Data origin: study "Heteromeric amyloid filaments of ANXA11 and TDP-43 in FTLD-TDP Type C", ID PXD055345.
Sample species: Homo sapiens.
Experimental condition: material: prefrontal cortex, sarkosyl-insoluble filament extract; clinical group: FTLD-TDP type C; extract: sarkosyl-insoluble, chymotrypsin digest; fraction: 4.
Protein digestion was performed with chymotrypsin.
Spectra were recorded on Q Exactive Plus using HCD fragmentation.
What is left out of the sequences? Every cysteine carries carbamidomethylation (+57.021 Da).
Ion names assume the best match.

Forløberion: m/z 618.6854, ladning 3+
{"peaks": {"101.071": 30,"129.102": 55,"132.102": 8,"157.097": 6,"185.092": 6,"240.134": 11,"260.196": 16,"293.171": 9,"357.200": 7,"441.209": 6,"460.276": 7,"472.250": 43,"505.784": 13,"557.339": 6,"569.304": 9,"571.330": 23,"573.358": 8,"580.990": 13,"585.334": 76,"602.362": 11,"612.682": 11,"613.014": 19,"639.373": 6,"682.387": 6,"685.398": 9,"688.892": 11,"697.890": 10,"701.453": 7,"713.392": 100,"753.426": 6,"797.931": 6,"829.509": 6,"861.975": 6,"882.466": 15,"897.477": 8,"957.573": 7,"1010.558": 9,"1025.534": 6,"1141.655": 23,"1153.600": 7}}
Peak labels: 132.102 is y1 +L, 260.196 is y2 +K, 460.276 is y4 +AE, 573.358 is y5 +L, 701.453 is y6 +K, 829.509 is y7 +Q, 957.573 is y8 +Q, 1141.655 is y10 +PS, 571.330 is y10^2+, 472.250 is b4, 585.334 is b5 +L, 293.171 is b5^2+, 713.392 is b6 +Q, 357.200 is b6^2+, 897.477 is b8 +PS, 1025.534 is b9 +Q, 1153.600 is b10 +Q, 697.890 is b12^2+ +KL, 797.931 is b14^2+ +AE, 861.975 is b15^2+ +K, 557.339 is a5, 685.398 is a6, 612.682 is precursor-18^3+, 613.014 is precursor-17^3+, 157.097 is PS-28 internal, 185.092 is PS internal, 441.209 is QPSQ internal, 569.304 is PSQQK internal, 682.387 is PSQQKL internal, 101.071 is imm(Q)
Sequence: (ac)-SRSVLQPSQQKLAEKL 99%
Molecular formula: C80H140N24O26
Theoretical neutral mass: 1853.0371 Da
Precursor mass error: -1.4 ppm
Explained intensity: 77%
Cleavages seen: 10 of 15
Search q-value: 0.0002
Protein: Nck-associated protein 1 (NCKAP1, Q9Y2A7)
Protein positions: 2-17